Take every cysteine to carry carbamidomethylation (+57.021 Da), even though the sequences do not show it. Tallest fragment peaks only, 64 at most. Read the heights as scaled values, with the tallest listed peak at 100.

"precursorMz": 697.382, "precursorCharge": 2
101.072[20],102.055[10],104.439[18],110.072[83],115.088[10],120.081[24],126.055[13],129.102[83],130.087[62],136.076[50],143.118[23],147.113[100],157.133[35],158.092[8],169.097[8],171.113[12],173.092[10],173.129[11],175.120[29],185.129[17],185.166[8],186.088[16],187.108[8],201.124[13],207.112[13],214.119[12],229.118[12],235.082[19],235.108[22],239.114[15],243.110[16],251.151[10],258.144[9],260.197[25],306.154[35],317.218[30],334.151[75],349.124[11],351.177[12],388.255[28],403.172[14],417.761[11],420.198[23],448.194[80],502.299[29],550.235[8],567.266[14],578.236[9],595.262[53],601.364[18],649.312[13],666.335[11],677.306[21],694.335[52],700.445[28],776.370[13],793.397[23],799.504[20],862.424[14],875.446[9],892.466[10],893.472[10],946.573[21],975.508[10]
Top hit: VD(-18.01)HNFVVVNAGLK
Estimated probability: 85%
Modified residues: dehydration on D2
Molecular formula: C64H100N18O17
Monoisotopic mass: 1392.7514 Da
Protein: 30S ribosomal protein S1 (rpsA, A0ABR4RBB5)
Measured neutral mass: 1392.749 Da
Order not shown by the fragments: V1-H3
Peak labels: y1+ at 147.11, y2+ at 260.20, y3+ at 317.22, y4+ at 388.26, y5+ at 502.30, y6+ at 601.36, y8+ at 799.50, y9+ at 946.57, b3+ at 334.15, b4+ at 448.19, b5+ at 595.26, b6+ at 694.34, b7+ at 793.40, b8+ at 892.47, y1-H2O+ at 129.10, y1-NH3+ at 130.09, b5-NH3+ at 578.24, b6-NH3+ at 677.31, b7-NH3+ at 776.37, b8-NH3+ at 875.45, a2+ at 169.10, a3+ at 306.15, a4+ at 420.20, a5+ at 567.27, a6+ at 666.34, internal GL-CO at 143.12, internal NA-CO at 158.09, internal GL at 171.11, internal NA at 186.09, internal VN at 214.12, internal D(-18.01)H at 235.08, internal NAG at 243.11, internal D(-18.01)HN at 349.12, imm H at 110.07, imm F at 120.08, b8+ isotope at 893.47

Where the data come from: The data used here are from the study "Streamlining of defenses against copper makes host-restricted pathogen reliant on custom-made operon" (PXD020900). Origin (species): Bordetella bronchiseptica. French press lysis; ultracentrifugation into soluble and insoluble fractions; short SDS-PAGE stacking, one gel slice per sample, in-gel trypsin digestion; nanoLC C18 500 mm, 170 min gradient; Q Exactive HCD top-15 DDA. The sample: material: cells; medium: Stainer-Scholte medium. Protease used: trypsin. Spectrometer: Q Exactive.